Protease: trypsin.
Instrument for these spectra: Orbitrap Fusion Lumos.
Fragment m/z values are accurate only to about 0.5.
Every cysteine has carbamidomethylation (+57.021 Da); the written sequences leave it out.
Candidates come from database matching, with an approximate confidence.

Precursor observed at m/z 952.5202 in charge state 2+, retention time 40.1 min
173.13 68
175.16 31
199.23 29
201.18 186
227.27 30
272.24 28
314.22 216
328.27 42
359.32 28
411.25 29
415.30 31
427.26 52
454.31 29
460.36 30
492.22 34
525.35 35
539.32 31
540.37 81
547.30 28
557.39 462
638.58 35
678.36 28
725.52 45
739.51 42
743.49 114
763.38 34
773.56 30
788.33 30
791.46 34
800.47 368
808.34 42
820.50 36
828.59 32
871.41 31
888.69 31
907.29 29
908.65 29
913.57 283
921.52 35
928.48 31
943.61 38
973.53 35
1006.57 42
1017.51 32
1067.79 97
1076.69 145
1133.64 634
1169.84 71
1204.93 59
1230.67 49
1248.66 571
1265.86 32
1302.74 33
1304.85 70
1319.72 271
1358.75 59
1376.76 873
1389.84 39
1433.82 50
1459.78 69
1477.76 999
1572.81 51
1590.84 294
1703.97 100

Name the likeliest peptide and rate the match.
TVLLTGADGYLGWPTALR - 99%

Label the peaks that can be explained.
m/z 175.16: y1
m/z 359.32: y3
m/z 460.36: y4
m/z 557.39: y5
m/z 743.49: y6
m/z 800.47: y7
m/z 913.57: y8
m/z 1076.69: y9
m/z 1133.64: y10
m/z 1248.66: y11
m/z 1319.72: y12
m/z 1376.76: y13
m/z 1477.76: y14
m/z 739.51: y14++
m/z 1590.84: y15
m/z 1703.97: y16
m/z 201.18: b2
m/z 314.22: b3
m/z 427.26: b4
m/z 828.59: b9
m/z 540.37: y5-NH3
m/z 725.52: y6-H2O
m/z 1230.67: y11-H2O
m/z 1302.74: y12-NH3
m/z 1358.75: y13-H2O
m/z 1459.78: y14-H2O
m/z 1572.81: y15-H2O
m/z 638.58: b7-H2O
m/z 973.53: b10-H2O
m/z 173.13: a2
m/z 943.61: prec-H2O++

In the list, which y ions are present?
y1, y3, y4, y5, y6, y7, y8, y9, y10, y11, y12, y13, y14, y15 and y16.

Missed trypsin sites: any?
None.

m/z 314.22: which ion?
The identity of the m/z 314.22 peak is b3: the first 3 residues (TVL), charge 1+.

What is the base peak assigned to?
m/z: 1477.76 | Ion: y14 | Description: the last 14 residues (TGADGYLGWPTALR), charge 1+